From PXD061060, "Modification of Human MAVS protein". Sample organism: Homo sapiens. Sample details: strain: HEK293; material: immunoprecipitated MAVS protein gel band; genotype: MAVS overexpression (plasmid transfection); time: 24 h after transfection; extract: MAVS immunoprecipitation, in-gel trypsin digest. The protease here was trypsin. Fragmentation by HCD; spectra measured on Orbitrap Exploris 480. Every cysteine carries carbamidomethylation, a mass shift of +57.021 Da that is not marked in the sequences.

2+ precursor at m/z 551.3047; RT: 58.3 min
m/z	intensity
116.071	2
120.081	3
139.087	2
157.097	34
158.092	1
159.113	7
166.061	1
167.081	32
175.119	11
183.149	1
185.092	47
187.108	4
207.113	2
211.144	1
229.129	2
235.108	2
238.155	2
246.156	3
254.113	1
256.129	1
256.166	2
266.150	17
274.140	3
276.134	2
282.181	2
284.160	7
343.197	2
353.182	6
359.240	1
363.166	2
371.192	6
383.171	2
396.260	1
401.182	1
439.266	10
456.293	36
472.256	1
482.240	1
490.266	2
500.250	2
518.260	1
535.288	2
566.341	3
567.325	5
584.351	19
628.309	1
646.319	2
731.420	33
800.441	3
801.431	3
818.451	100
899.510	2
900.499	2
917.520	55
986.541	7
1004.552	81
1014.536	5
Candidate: PSVSFQPLAR, 99%
Mods: none | Formula: C50H80N14O14 | Precursor error: -2.7 ppm | Explained intensity: 96% | Backbone bonds with an ion: 9 of 9 | Species: Homo sapiens | Observed mass: 1100.595 Da | Stretches of unproven order: none
Matched peaks:
* 175.119 = y1 +R
* 246.156 = y2 +A
* 359.240 = y3 +L
* 456.293 = y4 +P
* 584.351 = y5 +Q
* 731.420 = y6 +F
* 818.451 = y7 +S
* 917.520 = y8 +V
* 1004.552 = y9 +S
* 185.092 = b2 +PS
* 284.160 = b3 +V
* 371.192 = b4 +S
* 518.260 = b5 +F
* 646.319 = b6 +Q
* 158.092 = y1-NH3
* 229.129 = y2-NH3
* 439.266 = y4-NH3
* 567.325 = y5-NH3
* 800.441 = y7-H2O
* 801.431 = y7-NH3
* 899.510 = y8-H2O
* 900.499 = y8-NH3
* 986.541 = y9-H2O
* 167.081 = b2-H2O
* 266.150 = b3-H2O
* 353.182 = b4-H2O
* 500.250 = b5-H2O
* 628.309 = b6-H2O
* 157.097 = a2
* 256.166 = a3
* 343.197 = a4
* 490.266 = a5
* 159.113 = internal-SV-CO
* 183.149 = internal-PL-CO
* 187.108 = internal-SV
* 207.113 = internal-SF-CO
* 211.144 = internal-PL
* 235.108 = internal-SF
* 256.129 = internal-SVS-H2O
* 274.140 = internal-SVS
* 276.134 = internal-FQ
* 282.181 = internal-PLA
* 363.166 = internal-SFQ
* 120.081 = F immonium